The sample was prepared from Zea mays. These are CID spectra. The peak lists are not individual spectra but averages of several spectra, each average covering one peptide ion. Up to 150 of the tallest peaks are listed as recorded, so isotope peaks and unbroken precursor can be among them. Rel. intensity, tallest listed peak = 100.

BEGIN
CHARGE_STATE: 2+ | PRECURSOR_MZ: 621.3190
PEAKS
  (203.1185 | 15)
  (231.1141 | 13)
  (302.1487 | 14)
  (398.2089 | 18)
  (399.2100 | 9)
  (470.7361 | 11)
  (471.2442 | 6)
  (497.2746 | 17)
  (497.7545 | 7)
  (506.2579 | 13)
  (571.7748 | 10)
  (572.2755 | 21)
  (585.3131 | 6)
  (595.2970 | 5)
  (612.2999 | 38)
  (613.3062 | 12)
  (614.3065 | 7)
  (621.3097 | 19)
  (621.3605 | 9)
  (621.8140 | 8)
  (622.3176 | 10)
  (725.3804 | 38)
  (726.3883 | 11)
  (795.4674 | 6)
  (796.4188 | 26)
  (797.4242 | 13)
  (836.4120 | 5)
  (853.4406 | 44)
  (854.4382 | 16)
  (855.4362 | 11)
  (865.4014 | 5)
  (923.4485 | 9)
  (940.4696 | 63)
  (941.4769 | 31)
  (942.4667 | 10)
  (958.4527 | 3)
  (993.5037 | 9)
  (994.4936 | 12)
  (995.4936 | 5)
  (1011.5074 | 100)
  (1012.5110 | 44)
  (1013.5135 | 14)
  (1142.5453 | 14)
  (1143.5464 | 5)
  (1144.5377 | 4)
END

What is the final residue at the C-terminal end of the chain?
K = lysine.

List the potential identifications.
VMASGAIDVNHK
Match probability: 99%

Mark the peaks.
398.2089 [y3]; 497.2746 [y4]; 612.2999 [y5]; 725.3804 [y6]; 796.4188 [y7]; 853.4406 [y8]; 940.4696 [y9]; 470.7361 [y9 2+]; 1011.5074 [y10]; 506.2579 [y10 2+]; 1142.5453 [y11]; 571.7748 [y11 2+]; 231.1141 [b2]; 302.1487 [b3]; 958.4527 [b10]; 836.4120 [y8-NH3]; 923.4485 [y9-NH3]; 993.5037 [y10-H2O]; 203.1185 [a2]; 621.3097 [prec 2+]; 399.2100 [y3 M+1]; 471.2442 [y9 2+ M+1]; 613.3062 [y5 M+1]; 614.3065 [y5 M+2]; 621.8140 [prec 2+ M+1]; 622.3176 [prec 2+ M+2]; 726.3883 [y6 M+1]; 797.4242 [y7 M+1]; 854.4382 [y8 M+1]; 855.4362 [y8 M+2]; 941.4769 [y9 M+1]; 942.4667 [y9 M+2]; 1012.5110 [y10 M+1]; 1013.5135 [y10 M+2]; 1143.5464 [y11 M+1]; 1144.5377 [y11 M+2]